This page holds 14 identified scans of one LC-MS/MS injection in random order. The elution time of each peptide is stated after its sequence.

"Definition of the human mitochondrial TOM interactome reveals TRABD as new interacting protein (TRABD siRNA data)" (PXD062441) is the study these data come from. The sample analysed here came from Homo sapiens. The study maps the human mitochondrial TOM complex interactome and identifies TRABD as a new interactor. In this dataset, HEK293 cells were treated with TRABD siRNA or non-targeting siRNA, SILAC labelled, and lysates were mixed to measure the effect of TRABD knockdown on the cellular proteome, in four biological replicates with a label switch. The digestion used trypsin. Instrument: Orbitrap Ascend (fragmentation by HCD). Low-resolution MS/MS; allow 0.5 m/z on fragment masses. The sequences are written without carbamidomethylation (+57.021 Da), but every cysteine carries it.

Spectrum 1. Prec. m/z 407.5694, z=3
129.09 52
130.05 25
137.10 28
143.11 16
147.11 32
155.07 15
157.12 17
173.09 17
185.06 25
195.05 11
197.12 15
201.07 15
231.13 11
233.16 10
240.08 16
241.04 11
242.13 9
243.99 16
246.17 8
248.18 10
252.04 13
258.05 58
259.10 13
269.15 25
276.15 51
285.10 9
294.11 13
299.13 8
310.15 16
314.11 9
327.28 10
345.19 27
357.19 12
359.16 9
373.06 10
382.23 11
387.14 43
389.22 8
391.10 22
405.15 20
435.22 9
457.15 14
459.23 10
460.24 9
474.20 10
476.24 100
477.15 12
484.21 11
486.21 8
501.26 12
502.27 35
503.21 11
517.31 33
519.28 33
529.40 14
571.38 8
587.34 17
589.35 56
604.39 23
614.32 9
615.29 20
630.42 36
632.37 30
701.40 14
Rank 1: K[Label:13C(6)15N(2)]LNLELESTR[Label:13C(6)15N(4)]
Match probability: 99%
Labelled peaks:
y4 502.27
b9++ 519.28
y1 185.06
y5 615.29
y4 13C 503.21
b2-NH3 233.16
y3 or y6++ 373.06
y8++ 486.21
Eluted at 36.3 min

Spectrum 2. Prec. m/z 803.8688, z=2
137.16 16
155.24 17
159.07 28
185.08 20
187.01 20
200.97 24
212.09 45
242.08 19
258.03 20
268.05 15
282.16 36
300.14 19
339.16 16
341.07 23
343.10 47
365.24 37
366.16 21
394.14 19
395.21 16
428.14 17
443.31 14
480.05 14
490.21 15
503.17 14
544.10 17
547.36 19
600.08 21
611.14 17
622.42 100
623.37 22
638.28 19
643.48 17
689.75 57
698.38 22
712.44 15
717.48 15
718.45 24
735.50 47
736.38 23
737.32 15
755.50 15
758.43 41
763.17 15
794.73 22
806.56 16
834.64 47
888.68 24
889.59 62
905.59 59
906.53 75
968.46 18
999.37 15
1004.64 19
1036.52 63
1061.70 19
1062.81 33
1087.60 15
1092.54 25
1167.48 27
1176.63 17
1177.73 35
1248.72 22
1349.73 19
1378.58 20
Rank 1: DIPNMFMDSAGSVSK[Label:13C(6)15N(2)]
Match probability: 99%
Labelled peaks:
y10 1036.52
y9 889.59
y13++ 689.75
y8 758.43
y11 1167.48
b6 718.45
a2 200.97
y3 341.07
precursor-H2O++ 794.73
y13 1378.58
y2 242.08
y7 643.48
y4 428.14
y1 155.24
y1-H2O 137.16
Eluted at 58.0 min

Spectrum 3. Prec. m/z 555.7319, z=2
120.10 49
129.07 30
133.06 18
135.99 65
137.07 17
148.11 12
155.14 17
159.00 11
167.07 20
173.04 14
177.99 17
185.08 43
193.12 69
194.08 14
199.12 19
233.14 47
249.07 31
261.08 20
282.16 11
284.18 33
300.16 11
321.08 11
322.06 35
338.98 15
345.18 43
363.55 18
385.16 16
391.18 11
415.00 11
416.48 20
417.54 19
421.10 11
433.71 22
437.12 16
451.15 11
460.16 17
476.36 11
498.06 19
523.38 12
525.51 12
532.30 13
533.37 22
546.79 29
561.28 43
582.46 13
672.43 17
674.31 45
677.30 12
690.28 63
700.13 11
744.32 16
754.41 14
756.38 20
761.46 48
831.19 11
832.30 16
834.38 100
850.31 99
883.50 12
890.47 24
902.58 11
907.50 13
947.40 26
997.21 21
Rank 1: LFCETCDR[Label:13C(6)15N(4)]
Match probability: 99%
Labelled peaks:
y6 850.31
y5 690.28
imm(F) 120.10
a2 233.14
y4 561.28
y1 185.08
precursor-H2O++ 546.79
y1-H2O 167.07
b2 261.08
y3 460.16
y6-H2O 832.30
b4-H2O 532.30
y2-H2O 282.16
b3 421.10
y2 300.16
Eluted at 23.4 min

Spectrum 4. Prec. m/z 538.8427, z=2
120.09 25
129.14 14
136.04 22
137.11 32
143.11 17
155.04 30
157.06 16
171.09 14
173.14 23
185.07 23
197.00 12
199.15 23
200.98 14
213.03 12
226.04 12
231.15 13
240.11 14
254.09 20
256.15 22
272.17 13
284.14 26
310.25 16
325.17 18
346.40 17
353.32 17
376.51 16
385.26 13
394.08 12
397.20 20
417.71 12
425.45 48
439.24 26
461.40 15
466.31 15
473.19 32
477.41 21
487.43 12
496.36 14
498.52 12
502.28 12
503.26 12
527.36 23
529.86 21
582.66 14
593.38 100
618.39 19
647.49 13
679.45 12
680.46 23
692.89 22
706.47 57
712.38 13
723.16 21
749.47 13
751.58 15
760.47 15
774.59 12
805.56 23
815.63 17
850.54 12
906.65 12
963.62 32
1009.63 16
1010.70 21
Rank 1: LGTVLPVIEK[Label:13C(6)15N(2)]
Match probability: 99%
Labelled peaks:
y5 593.38
y6 706.47
y9 963.62
y1-H2O 137.11
y1 155.04
y2 284.14
b7 680.46
y7 805.56
precursor-H2O++ 529.86
b3-H2O 254.09
y3 397.20
b4-H2O 353.32
a2 143.11
b5-H2O 466.31
b2 171.09
y4 496.36
b3 272.17
y8 906.65
Eluted at 52.4 min

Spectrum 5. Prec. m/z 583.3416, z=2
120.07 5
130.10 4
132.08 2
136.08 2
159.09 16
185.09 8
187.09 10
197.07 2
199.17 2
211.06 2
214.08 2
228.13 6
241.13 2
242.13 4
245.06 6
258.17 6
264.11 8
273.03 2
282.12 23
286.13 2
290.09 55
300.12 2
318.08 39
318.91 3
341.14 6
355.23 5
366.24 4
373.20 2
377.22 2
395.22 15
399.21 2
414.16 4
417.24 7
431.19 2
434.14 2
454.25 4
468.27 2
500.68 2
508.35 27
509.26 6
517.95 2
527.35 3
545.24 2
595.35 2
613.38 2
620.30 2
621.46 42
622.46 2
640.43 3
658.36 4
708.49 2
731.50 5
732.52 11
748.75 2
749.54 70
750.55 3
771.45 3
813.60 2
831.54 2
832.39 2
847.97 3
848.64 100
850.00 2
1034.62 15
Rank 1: MWVQLLIPR[Label:13C(6)15N(4)]
Match probability: 99%
Labelled peaks:
y7 848.64
y6 749.54
a2 290.09
y5 621.46
b2 318.08
y4 508.35
y2 282.12
imm(W) 159.09
y3 395.22
y8 1034.62
y6-NH3 732.52
y2-H2O 264.11
y1 185.09
b3 417.24
y4 13C 509.26
y6-H2O 731.50
b5 658.36
y6 13C 750.55
b4-H2O 527.35
b5-H2O 640.43
b6 771.45
y7-NH3 831.54
b4 545.24
y3-H2O 377.22
b2-H2O 300.12
y5 13C 622.46
b3-H2O 399.21
Eluted at 67.5 min

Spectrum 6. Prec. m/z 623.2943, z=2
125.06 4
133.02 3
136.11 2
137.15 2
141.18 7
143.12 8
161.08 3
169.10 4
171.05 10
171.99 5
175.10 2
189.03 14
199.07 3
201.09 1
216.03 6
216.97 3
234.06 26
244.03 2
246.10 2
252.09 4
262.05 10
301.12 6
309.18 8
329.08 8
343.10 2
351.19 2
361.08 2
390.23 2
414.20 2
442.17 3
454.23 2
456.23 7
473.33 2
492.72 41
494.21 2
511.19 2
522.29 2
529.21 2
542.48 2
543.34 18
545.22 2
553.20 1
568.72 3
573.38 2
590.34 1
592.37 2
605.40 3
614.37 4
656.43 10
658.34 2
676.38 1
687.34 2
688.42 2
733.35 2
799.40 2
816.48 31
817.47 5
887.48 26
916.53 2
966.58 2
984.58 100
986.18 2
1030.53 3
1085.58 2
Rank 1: CTPACISFGPK[Label:13C(6)15N(2)]
Match probability: 99%
Labelled peaks:
y9 984.58
y9++ 492.72
y7 816.48
y8 887.48
a2 234.06
y5 543.34
y6 656.43
b2 262.05
y6++ 329.08
y3 309.18
y4 456.23
y7 13C 817.47
y2 252.09
precursor-H2O++ 614.37
a1 133.02
b2-H2O 244.03
y1-H2O 137.15
y7-NH3 799.40
Eluted at 40.5 min

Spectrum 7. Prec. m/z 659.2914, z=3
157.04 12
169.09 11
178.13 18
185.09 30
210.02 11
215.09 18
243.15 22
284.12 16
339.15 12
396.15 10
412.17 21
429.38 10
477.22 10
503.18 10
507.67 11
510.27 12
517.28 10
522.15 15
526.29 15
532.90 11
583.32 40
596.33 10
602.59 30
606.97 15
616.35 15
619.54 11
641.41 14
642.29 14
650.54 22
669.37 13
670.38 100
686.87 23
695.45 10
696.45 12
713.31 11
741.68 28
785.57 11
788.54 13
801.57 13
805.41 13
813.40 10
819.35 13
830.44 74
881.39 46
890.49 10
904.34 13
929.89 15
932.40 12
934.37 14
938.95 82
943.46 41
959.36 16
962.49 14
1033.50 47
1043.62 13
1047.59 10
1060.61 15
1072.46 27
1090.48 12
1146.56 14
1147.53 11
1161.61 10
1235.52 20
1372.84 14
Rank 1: VDCTQHYELCSGNQVR[Label:13C(6)15N(4)]
Match probability: 99%
Labelled peaks:
y6 670.38
y15++ 938.95
y7 830.44
b8 1033.50
y14++ 881.39
y8 943.46
y5 583.32
y1 185.09
y9 1072.46
y11++ 686.87
y3 412.17
y10 1235.52
b2 215.09
y2 284.12
y4 526.29
b9 1146.56
b7 904.34
y13++ 801.57
a6 713.31
b9 13C 1147.53
b8++ 517.28
y7-NH3 813.40
Eluted at 30.2 min

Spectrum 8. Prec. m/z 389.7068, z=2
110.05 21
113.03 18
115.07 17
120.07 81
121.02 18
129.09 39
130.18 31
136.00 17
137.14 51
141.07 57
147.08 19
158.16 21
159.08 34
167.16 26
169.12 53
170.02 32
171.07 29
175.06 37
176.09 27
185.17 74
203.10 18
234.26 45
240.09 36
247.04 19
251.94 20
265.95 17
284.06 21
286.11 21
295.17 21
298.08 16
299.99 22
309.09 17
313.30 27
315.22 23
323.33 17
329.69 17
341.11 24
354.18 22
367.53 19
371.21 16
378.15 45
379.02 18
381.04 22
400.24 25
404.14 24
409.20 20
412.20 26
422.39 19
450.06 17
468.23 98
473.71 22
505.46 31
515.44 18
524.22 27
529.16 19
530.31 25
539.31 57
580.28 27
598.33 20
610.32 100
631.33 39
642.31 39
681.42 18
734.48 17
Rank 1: APAAPADR[Label:13C(6)15N(4)]
Match probability: 99%
Labelled peaks:
y6 610.32
y4 468.23
y1 185.17
y5 539.31
a2 141.07
b2 169.12
b3 240.09
y1-H2O 167.16
y3-NH3 or y7++ 354.18
y3 371.21
Eluted at 12.7 min

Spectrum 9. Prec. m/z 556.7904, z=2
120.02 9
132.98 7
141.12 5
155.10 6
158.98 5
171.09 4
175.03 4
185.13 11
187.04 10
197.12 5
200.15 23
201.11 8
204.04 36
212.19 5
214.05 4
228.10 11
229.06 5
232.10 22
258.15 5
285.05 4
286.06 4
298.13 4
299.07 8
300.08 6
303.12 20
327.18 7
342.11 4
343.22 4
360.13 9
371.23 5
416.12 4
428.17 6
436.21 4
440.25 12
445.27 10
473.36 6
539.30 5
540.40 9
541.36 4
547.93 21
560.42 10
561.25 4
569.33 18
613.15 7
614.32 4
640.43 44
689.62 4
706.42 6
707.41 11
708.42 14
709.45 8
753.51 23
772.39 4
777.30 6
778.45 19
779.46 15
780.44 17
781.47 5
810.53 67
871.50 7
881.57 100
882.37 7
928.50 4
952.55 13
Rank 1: CAAGLAELAAR[Label:13C(6)15N(4)]
Match probability: 99%
Labelled peaks:
y9 881.57
y8 810.53
y6 640.43
a2 204.04
y7 753.51
b2 232.10
precursor-H2O++ 547.93
b3 303.12
y5 569.33
y10 952.55
y4 440.25
y1 185.13
a5 445.27
b4 360.13
a1 132.98
y9 13C 882.37
y3 327.18
b5 473.36
b2-H2O 214.05
b10 928.50
b4-H2O 342.11
Eluted at 40.2 min

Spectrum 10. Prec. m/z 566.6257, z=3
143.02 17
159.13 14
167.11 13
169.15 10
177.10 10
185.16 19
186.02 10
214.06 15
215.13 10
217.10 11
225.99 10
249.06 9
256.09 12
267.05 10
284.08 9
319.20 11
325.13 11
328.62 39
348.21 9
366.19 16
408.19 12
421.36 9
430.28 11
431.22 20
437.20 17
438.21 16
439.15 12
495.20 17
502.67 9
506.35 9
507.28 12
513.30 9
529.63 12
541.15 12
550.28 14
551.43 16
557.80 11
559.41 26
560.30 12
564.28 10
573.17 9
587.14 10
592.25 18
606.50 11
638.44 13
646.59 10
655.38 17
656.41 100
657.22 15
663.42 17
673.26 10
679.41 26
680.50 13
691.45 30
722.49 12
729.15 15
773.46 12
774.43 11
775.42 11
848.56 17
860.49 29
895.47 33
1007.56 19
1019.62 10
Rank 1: EHVEPVFGFPQFVR[Label:13C(6)15N(4)]
Match probability: 99%
Labelled peaks:
y5 656.41
y5++ 328.62
b8 895.47
b6 691.45
y7 860.49
y4 559.41
y3 or y7++ 431.22
y1 185.16
y8 1007.56
b5 592.25
b4 495.20
a6 663.42
b3 366.19
y5 13C 657.22
y1-H2O 167.11
y4 13C 560.30
b2 267.05
a5 564.28
b3-H2O 348.21
y2 284.08
Eluted at 64.8 min

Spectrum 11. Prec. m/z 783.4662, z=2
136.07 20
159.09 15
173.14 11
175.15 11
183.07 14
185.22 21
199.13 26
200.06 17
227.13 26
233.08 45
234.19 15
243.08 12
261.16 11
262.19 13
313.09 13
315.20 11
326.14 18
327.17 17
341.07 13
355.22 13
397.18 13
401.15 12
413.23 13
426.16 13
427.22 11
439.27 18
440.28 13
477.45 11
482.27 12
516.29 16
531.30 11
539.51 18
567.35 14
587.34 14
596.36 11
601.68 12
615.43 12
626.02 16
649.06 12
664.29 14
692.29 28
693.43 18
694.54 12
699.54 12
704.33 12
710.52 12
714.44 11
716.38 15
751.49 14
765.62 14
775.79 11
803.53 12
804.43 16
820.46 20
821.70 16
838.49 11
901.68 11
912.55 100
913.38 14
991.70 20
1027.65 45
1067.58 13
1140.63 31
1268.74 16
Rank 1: LLAQLDPSLVAFLR[Label:13C(6)15N(4)]
Match probability: 99%
Labelled peaks:
y8 912.55
y9 1027.65
y10 1140.63
a2 199.13
b2 227.13
y1 185.22
b8-H2O 820.46
b5 539.51
y11 or b12 1268.74
y4 516.29
y8 13C 913.38
b7 751.49
b4 426.16
y6-H2O 710.52
y5 615.43
b8 838.49
Eluted at 71.1 min

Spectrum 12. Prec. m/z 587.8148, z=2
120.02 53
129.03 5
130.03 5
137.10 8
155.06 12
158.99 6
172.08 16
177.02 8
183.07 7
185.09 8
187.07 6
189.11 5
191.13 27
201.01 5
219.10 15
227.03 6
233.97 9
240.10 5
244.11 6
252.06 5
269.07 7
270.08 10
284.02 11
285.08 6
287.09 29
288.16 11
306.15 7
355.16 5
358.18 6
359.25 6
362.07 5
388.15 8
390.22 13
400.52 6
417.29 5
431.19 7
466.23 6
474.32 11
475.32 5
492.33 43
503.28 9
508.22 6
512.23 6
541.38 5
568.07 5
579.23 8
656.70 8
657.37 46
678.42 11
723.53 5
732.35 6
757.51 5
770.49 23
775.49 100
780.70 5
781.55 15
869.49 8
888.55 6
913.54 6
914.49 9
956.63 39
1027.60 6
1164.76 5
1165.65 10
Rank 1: NGDLPWPPLR[Label:13C(6)15N(4)]
Match probability: 99%
Labelled peaks:
y6 775.49
y4 492.33
b3 287.09
b2 172.08
b2-NH3 155.06
y4-H2O 474.32
y5 678.42
b3-NH3 270.08
y1 185.09
b3-H2O 269.07
imm(W) 158.99
y7 888.55
Eluted at 58.9 min

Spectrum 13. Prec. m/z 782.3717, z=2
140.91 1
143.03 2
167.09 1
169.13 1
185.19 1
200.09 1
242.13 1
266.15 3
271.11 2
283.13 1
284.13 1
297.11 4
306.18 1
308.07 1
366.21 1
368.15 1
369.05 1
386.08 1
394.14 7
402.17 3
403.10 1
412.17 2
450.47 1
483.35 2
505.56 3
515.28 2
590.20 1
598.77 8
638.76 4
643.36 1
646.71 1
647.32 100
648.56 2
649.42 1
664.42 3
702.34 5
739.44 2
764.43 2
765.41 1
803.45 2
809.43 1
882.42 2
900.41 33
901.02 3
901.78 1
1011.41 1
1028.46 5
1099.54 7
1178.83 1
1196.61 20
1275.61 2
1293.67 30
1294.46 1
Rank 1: AAQPPAQPCQLCGR[Label:13C(6)15N(4)]
Match probability: 99%
Labelled peaks:
y11++ or b7-NH3 647.32
y7 900.41
y11 1293.67
y10 1196.61
y10++ 598.77
y9 1099.54
y8 1028.46
y3 402.17
b7 664.42
y4 515.28
y2 242.13
y5 643.36
y1 185.19
y3 13C 403.10
Eluted at 29.2 min

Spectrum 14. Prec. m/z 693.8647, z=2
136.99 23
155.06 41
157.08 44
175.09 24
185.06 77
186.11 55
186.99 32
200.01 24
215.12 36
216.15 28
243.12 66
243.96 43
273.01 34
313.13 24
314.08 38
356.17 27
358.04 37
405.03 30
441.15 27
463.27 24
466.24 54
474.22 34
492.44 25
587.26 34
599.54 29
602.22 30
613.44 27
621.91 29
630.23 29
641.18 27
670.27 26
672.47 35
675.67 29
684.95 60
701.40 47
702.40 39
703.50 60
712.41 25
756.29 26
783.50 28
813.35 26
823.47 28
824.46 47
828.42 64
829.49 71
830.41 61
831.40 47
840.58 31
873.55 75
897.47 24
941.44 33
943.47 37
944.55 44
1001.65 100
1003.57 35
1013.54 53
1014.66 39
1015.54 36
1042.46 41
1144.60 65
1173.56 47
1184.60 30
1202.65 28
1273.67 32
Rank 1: SPAQYQVVLSER[Label:13C(6)15N(4)]
Match probability: 99%
Labelled peaks:
y1 or b2 185.06
b8 873.55
precursor-H2O++ 684.95
a2 157.08
y2 314.08
y8 1003.57
y7 840.58
y10++ 602.22
y7-NH3 823.47
y10 or b11 1202.65
a4 356.17
y5 613.44
b7-H2O 756.29
y6 712.41
Eluted at 42.6 min